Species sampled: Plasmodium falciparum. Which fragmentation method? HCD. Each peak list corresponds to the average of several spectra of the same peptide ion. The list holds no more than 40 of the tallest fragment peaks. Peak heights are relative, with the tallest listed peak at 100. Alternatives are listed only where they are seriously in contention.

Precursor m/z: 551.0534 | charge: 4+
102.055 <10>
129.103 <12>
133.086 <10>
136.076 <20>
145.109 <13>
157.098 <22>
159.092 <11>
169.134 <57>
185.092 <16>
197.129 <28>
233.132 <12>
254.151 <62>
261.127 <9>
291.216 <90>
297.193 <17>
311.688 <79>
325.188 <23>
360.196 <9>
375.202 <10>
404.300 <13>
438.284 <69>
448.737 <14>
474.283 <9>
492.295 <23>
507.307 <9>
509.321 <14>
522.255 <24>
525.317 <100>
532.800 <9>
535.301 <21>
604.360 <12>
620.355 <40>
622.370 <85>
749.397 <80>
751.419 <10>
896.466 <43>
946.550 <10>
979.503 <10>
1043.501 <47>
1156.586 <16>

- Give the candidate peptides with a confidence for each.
  - [+144.1021]-LSFQEFM[+15.9949]IVPVGAPSFK[+144.1021] | confident

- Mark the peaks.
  {"102.055": "immonium E", "129.103": "int VG-CO", "145.109": "whole tag", "157.098": "int VG", "169.134": "int VP-CO", "185.092": "int PS", "197.129": "int VP", "233.132": "int M[+15.9949]I-CO", "254.151": "int PVG", "261.127": "int M[+15.9949]I", "291.216": "y(1)", "311.688": "y(4)++", "325.188": "int PVGA", "360.196": "int M[+15.9949]IV", "438.284": "y(2)", "474.283": "b(3)-H2O", "492.295": "b(3)", "507.307": "y(3)-H2O", "525.317": "y(3)", "604.360": "y(4)-H2O", "620.355": "b(4)", "622.370": "y(4)", "749.397": "b(5)", "896.466": "b(6)", "946.550": "y(8)", "979.503": "b(7)-CH4SO", "1043.501": "b(7)", "1156.586": "b(8)"}

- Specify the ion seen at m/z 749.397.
  m/z 749.397 is labelled b(5), which refers to the first 5 residues (LSFQE), charge 1+.

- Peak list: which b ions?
  b3, b4, b5, b6, b7 and b8.

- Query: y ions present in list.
  y1, y2, y3, y4 and y8.